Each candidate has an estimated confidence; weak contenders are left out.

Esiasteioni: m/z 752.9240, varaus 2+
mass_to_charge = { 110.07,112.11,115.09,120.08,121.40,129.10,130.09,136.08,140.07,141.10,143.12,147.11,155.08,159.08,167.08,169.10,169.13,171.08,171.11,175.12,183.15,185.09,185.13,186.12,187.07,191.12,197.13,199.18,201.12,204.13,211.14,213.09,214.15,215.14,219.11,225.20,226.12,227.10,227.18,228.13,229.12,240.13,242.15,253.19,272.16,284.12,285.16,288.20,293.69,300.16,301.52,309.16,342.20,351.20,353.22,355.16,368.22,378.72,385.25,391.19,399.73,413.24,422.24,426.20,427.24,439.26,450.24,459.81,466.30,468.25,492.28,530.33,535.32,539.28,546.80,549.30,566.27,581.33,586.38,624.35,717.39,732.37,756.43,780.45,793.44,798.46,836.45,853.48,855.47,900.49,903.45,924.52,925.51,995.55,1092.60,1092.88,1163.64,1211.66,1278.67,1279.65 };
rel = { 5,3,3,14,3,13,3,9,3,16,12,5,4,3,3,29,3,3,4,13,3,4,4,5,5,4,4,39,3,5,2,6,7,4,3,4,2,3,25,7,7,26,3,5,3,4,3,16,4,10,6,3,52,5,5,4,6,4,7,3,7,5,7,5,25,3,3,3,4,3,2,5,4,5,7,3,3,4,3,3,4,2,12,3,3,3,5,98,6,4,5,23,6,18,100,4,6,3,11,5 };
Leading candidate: LLDAPAAPPEIELR [99%]
Molecular formula: C68H113N17O21; Monoisotopic mass: 1503.8297 Da; Explained intensity: 66%; Backbone bonds with an ion: 10 of 13; From protein: WYL domain-containing protein (OGH68_06835, A0ABY6I2K8); Residues: 215-228; Species: Streptomyces peucetius
Fragment assignments: 141.10 = int. AP-CO; 159.08 = int. DA-CO; 169.10 = int. AP; 175.12 = y1; 187.07 = int. DA; 199.18 = a2; 201.12 = int. LD-CO; 227.10 = int. PE; 227.18 = b2; 229.12 = int. LD; 240.13 = int. APA; 284.12 = int. DAP; 288.20 = y2; 300.16 = int. LDA; 342.20 = b3; 355.16 = int. DAPA; 385.25 = a4; 413.24 = b4; 427.24 = y7²⁺; 492.28 = b5-H2O; 530.33 = y4; 546.80 = y10²⁺; 581.33 = b6; 756.43 = y6; 836.45 = y7-NH3; 853.48 = y7; 924.52 = y8; 995.55 = y9; 1092.60 = y10; 1163.64 = y11; 1278.67 = y12

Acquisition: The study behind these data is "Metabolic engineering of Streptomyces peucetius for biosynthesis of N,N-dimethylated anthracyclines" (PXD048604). The sample was prepared from Streptomyces peucetius subsp. caesius. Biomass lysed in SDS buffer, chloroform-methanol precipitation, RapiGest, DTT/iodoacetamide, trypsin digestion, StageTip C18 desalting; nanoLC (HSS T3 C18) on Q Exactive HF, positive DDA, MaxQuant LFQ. The proteins had been digested by trypsin. Instrument: Q Exactive HF; fragmentation: HCD.